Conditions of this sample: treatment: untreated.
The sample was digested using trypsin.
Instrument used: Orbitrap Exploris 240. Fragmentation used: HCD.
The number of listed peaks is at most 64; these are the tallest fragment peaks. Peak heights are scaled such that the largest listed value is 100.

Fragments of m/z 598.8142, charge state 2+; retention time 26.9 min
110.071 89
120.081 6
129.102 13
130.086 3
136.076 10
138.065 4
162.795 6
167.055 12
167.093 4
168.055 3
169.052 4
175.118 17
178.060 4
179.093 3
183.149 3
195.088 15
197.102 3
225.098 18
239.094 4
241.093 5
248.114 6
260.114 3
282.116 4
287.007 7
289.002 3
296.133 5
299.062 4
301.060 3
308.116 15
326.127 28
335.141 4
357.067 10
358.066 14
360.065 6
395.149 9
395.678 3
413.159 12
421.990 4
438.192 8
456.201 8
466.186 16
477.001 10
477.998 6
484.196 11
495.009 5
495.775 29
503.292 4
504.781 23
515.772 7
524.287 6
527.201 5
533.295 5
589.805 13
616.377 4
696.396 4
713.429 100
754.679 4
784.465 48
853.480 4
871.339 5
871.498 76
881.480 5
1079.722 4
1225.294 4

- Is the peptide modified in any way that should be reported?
  No, none.

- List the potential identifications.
    MGHSAPLTNIR, 99%

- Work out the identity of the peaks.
  110.071 -> imm H; 167.093 -> int GH-CO; 175.118 -> y1; 195.088 -> int GH; 197.102 -> int HS-CO; 225.098 -> int HS; 282.116 -> int GHS; 296.133 -> int HSA; 308.116 -> b3-H2O; 326.127 -> b3; 395.149 -> b4-H2O; 413.159 -> b4; 456.201 -> a5; 466.186 -> b5-H2O; 484.196 -> b5; 495.775 -> y9-H2O 2+; 503.292 -> y4; 504.781 -> y9 2+; 524.287 -> y10-H2O 2+; 533.295 -> y10 2+; 589.805 -> precursor-H2O 2+; 616.377 -> y5; 696.396 -> y6-NH3; 713.429 -> y6; 784.465 -> y7; 853.480 -> y8-H2O; 871.498 -> y8

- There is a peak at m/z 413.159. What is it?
  Peak m/z 413.159 -> b4: the first 4 residues (MGHS), charge 1+.

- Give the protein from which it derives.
  WD repeat-containing protein 36 (WDR36, Q8NI36), residues 320 to 330.